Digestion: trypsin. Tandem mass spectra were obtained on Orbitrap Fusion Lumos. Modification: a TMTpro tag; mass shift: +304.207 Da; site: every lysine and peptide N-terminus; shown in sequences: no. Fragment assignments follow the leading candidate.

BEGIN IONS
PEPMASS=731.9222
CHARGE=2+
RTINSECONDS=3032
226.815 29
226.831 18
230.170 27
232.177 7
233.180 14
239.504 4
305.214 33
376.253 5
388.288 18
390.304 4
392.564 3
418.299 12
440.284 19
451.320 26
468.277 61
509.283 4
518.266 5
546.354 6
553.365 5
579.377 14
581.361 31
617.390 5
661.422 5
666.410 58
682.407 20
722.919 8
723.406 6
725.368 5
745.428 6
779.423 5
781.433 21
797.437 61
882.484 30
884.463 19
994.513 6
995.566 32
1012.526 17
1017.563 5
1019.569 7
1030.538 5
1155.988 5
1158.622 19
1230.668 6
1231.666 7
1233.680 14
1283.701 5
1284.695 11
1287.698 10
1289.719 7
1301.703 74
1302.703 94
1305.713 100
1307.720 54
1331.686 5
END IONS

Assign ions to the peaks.
451.32 [y1], 579.38 [y2], 666.41 [y3], 781.43 [y4], 882.48 [y5], 995.57 [y6], 468.28 [b1], 581.36 [b2], 682.41 [b3], 797.44 [b4], 884.46 [b5], 1012.53 [b6], 779.42 [b4-H2O], 994.51 [b6-H2O], 440.28 [a1], 553.37 [a2], 722.92 [precursor-H2O²⁺], 723.41 [precursor-NH3²⁺], 305.21 [intact tag]

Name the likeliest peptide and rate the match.
YLTDSQK
Match probability: 99%

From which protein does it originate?
Xanthine dehydrogenase (xdhA, Q6MJY3), residues 181 to 187.